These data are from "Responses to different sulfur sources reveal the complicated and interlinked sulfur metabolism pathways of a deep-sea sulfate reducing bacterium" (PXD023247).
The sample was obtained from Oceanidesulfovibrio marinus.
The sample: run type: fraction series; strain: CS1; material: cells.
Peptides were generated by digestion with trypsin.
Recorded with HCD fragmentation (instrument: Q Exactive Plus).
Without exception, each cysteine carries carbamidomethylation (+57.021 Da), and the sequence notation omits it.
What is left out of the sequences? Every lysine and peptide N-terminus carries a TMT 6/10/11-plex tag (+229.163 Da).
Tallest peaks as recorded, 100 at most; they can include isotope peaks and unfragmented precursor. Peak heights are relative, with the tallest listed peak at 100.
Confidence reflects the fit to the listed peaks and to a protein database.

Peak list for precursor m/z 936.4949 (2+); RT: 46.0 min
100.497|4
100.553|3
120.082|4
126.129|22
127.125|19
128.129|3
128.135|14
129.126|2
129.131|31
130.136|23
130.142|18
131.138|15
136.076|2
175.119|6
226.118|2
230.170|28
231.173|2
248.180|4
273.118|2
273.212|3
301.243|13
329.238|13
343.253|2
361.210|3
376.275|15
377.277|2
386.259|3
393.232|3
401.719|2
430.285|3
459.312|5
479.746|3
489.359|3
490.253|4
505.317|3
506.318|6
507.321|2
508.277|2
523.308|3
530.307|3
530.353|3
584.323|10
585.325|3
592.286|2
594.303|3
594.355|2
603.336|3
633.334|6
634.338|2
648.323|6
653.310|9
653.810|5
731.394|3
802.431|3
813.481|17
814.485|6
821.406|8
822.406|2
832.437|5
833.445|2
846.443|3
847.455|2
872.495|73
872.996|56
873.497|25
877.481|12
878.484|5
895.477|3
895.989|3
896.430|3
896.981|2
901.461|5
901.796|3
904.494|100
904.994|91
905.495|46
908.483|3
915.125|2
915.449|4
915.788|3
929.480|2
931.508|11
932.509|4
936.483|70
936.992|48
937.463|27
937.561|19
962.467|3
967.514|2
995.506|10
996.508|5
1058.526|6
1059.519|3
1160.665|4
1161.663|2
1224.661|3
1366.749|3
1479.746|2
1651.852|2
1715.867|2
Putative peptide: VGM[Oxidation]DTFVPWAM[Oxidation]K [confident, 99%]
Modified residues: oxidation on M3 and oxidation on M11; Molecular formula: C80[13C]8H136N16[15N]2O22S2; Calculated mass: 1870.9727 Da; Explained intensity: 54%; Bond coverage: 7 of 11; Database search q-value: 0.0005; Protein: Amino acid ABC transporter substrate-binding protein (DQK91_17565, A0A6P1ZCS0); Residues: 50-61; Organism: Oceanidesulfovibrio marinus; Neutral mass: 1870.975 Da; Stretches of unproven order: M3-D4, T5-F6, P8-A10
What each peak is: 120.082 (imm(F)), 126.129 (tag reporter), 127.125 (tag reporter), 128.129 (tag reporter), 128.135 (tag reporter), 129.126 (tag reporter), 129.131 (tag reporter), 130.136 (tag reporter), 130.142 (tag reporter), 131.138 (tag reporter), 230.170 (cleaved tag), 231.173 (cleaved tag iso1), 301.243 (a1), 329.238 (b1), 376.275 (y1), 377.277 (y1 iso1), 386.259 (b2), 459.312 (y2-CH4SO), 523.308 (y2), 584.323 (b4-CH4SO), 585.325 (b4-CH4SO iso1), 648.323 (b4), 813.481 (y5-CH4SO), 814.485 (y5-CH4SO iso1), 832.437 (b6-CH4SO), 833.445 (b6-CH4SO iso1), 877.481 (y5), 878.484 (y5 iso1), 896.430 (b6), 904.494 (prec-CH4SO^2+), 904.994 (prec-CH4SO^2+ iso1), 905.495 (prec-CH4SO^2+ iso2), 931.508 (b7-CH4SO), 932.509 (b7-CH4SO iso1), 967.514 (a7), 995.506 (b7), 996.508 (b7 iso1), 1160.665 (y8-CH4SO), 1161.663 (y8-CH4SO iso1), 1224.661 (y8), 1479.746 (y11-CH4SO)
Looks chimeric with: VCIEACSGQAIMSNPDGGVPVFDR (3+), giving 175.119 (y1), 633.334 (y5), 731.394 (b4), 802.431 (b5), 846.443 (y8), 962.467 (b6), 1058.526 (y10)